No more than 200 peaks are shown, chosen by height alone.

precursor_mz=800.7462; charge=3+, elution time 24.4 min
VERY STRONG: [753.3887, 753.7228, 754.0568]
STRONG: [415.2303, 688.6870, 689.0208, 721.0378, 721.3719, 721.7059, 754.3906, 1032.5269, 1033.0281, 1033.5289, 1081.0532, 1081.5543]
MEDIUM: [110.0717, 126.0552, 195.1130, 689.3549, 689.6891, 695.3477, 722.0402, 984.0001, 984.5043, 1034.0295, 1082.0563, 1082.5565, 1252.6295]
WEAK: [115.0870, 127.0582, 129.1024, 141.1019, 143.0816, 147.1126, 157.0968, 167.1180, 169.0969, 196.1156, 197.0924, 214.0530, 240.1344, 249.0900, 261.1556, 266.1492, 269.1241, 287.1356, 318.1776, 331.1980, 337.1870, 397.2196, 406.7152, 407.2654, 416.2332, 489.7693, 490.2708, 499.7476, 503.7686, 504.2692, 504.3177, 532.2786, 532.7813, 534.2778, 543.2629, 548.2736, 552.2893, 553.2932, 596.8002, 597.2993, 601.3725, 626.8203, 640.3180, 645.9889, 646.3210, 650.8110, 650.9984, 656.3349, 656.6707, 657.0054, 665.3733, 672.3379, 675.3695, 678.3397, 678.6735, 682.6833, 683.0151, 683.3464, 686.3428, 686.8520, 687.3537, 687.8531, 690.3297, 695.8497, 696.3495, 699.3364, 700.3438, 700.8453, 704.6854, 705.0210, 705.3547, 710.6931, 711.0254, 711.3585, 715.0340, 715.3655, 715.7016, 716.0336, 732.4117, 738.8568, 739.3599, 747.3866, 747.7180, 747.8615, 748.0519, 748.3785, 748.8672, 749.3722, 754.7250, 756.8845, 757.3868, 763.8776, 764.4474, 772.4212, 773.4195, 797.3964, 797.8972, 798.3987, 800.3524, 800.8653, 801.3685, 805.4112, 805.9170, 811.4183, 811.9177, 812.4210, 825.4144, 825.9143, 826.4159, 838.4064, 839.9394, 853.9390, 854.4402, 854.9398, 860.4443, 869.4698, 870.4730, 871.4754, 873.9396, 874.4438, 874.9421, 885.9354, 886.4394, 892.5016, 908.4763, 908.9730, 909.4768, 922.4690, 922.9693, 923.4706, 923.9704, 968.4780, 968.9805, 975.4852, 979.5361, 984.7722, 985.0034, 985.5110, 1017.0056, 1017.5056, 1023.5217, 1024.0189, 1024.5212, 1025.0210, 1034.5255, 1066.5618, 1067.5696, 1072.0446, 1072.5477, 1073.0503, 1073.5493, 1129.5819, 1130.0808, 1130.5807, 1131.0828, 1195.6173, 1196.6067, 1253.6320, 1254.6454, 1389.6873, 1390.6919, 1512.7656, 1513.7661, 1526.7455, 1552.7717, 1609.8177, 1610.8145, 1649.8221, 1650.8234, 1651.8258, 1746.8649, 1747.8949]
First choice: AAPPPPVLMHHGESSQVLHPGNK
Est. probability: 0.99
Chemical formula: C106H166N32O30S; Share of listed intensity explained: 68%; From protein: Alpha-1B-glycoprotein (A1BG, P04217); Protein positions: 205-227; Measured neutral mass: 2399.217 Da; Order taken from the database: P6-V7, L8-M9
Peak annotations:
753.7228  y21+++ M+1
753.3887  y21+++
754.0568  y21+++ M+2
1033.0281  y19++ M+1
1032.5269  y19++
721.3719  y20+++ M+1
415.2303  y4+
721.0378  y20+++
1081.5543  y20++ M+1
1081.0532  y20++
754.3906  y21+++ M+3
1033.5289  y19++ M+2
721.7059  y20+++ M+2
1082.0563  y20++ M+2
195.1130  PP internal
110.0717  imm H
984.0001  y18++
984.5043  y18++ M+1
722.0402  y20+++ M+3
1034.0295  y19++ M+3
1082.5565  y20++ M+3
695.3477  y13++
1252.6295  y12+
167.1180  PP-CO internal
1130.0808  y21++ M+1
985.0034  y18++ M+2
1024.0189  y19-NH3++
416.2332  y4+ M+1
552.2893  y5+
695.8497  y13++ M+1
1129.5819  y21++
143.0816  b2+
115.0870  a2+
1253.6320  y12+ M+1
240.1344  b3+
1130.5807  y21++ M+2
1066.5618  y10+
665.3733  y6+
1024.5212  y19-NH3++ M+1
1023.5217  y19-H2O++
1072.5477  y20-NH3++
1131.0828  y21++ M+3
975.4852  y18-NH3++
696.3495  y13++ M+2
1073.0503  y20-NH3++ M+1
1389.6873  y13+
675.3695  PPVLMH internal
1072.0446  y20-H2O++
337.1870  b4+
1025.0210  y19-NH3++ M+2
129.1024  y1-H2O+
979.5361  y9+
985.5110  y18++ M+3
1195.6173  y11+
763.8776  y14++
318.1776  y3+
885.9354  y16++
764.4474  y7+
397.2196  y4-H2O+
1067.5696  y10+ M+1
261.1556  y2+
1254.6454  y12+ M+2
626.8203  y12++
886.4394  y16++ M+1
686.3428  y13-H2O++
1390.6919  y13+ M+1
269.1241  PGN internal
141.1019  AP-CO internal
196.1156  PP internal M+1
553.2932  y5+ M+1
407.2654  PPVL internal
1526.7455  y14+
169.0969  AP internal
504.3177  PPPVL internal
147.1126  y1+
266.1492  APP internal
1073.5493  y20-NH3++ M+2
601.3725  PPPPVL internal
892.5016  y8+

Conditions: The sample analysed here came from Homo sapiens. Sample conditions: material: blood plasma. Fragmentation mode: HCD.